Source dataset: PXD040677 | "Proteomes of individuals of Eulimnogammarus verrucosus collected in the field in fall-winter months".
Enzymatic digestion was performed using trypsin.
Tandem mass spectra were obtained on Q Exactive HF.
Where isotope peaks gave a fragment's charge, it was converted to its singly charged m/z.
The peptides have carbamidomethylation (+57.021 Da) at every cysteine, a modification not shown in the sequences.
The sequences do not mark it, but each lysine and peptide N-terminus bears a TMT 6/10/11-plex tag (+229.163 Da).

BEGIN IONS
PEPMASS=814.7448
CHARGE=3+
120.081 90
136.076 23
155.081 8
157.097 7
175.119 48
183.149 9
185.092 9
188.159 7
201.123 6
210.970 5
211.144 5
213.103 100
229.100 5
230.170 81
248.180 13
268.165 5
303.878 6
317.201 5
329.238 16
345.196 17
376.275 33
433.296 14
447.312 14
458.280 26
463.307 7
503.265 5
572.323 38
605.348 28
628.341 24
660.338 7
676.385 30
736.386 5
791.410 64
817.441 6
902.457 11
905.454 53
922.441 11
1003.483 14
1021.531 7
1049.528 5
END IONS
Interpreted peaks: F immonium at 120.081 | Y immonium at 136.076 | internal PG at 155.081 | y1 at 175.119 | internal LS at 201.123 | whole tag at 230.170 | internal PGI at 268.165 | a1 at 317.201 | b1 at 345.196 | b2 at 458.280 | b3 at 605.348 | y6 at 628.341 | b4 at 676.385 | y7 at 791.410 | b6 at 905.454 | y8 at 922.441
Rank 1: DLFANN[Deamidated]VLSGGTTMYPGIADR
Confidence: about even
Alternatives: DLFAN[Deamidated]NVLSGGTTMYPGIADR (less likely)
The doubt is over which residue is modified.
Neutral mass: 2441.213 Da